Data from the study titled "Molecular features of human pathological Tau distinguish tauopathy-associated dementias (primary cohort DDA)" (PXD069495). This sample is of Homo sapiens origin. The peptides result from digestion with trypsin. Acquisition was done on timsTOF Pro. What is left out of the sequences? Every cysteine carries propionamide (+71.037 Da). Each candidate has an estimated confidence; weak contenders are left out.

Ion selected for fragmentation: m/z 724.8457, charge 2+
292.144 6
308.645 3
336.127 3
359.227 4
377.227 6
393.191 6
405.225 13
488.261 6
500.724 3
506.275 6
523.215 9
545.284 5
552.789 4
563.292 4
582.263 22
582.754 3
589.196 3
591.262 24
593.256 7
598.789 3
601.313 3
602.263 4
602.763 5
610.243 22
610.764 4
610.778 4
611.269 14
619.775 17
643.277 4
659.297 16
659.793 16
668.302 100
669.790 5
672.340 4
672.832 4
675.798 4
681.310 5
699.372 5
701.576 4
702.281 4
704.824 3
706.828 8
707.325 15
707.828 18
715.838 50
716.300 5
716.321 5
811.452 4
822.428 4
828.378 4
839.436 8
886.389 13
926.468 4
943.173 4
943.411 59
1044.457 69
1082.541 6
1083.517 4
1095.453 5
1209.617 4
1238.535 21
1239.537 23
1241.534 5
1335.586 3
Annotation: {"y_11++": 668.302, "y_8": 1044.457, "y_7": 943.411, "parent-H2O++": 715.838, "y_9++": 591.262, "y_10 13C": 1239.537, "y_4": 610.243, "y_9-H2O++": 582.263, "y_10": 1238.535, "y_10++": 619.775, "y_11-NH3++": 659.793, "y_11-H2O++": 659.297, "y_10-NH3++": 611.269, "y_6": 886.389, "b_4": 405.225, "y_3": 523.215, "b_8": 839.436, "b_5": 506.275, "b_5-H2O": 488.261, "a_4": 377.227, "parent-NH3++": 716.321, "b_6-H2O": 545.284, "b_6": 563.292, "y_10-H2O++": 610.764, "b_9": 926.468, "y_11": 1335.586, "y_9-NH3++": 582.754}
Peptide candidates: {"LPGHTGYLSCCR": "confident, 99%"}
Mods: only the fixed ones; Theoretical neutral mass: 1447.6700 Da; Intensity explained: 74%; Cleavages seen: 8 of 11; Cleavage: one end was not made by the enzyme